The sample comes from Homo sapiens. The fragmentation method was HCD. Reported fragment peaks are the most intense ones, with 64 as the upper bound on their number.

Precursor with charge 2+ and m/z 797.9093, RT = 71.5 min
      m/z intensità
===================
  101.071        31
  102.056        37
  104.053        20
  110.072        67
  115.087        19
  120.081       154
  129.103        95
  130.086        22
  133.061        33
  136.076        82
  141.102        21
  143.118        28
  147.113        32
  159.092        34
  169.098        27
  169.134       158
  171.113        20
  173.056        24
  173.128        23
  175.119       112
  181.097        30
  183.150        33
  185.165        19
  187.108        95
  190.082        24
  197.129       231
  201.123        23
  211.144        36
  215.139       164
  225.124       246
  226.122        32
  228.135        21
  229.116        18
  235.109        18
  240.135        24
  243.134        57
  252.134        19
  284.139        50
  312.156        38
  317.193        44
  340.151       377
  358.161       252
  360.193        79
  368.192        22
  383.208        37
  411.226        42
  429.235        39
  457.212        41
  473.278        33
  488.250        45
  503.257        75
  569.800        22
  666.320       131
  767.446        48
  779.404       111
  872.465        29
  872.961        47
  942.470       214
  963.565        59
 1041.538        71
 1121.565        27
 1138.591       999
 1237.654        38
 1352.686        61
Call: ELDVPVYLYGEAAR
Assignment confidence: 0.99
Modified residues: none
Share of listed intensity explained: 73%
Bonds covered: 10 of 13
Taxon: Homo sapiens
Peak assignments:
- y1, 175.119
- y3, 317.193
- y5, 503.257
- y6, 666.320
- y7, 779.404
- y8, 942.470
- y9, 1041.538
- y10, 1138.591
- y10++, 569.800
- y11, 1237.654
- y12, 1352.686
- b2, 243.134
- b3, 358.161
- y10-NH3, 1121.565
- b2-H2O, 225.124
- b3-H2O, 340.151
- a1, 102.056
- a2, 215.139
- VP-CO internal, 169.134
- VP internal, 197.129
- LD-CO internal, 201.123
- LD internal, 229.116
- DVP internal, 312.156
- PVY internal, 360.193
- DVPV internal, 411.226
- PVYL internal, 473.278
- imm Y, 136.076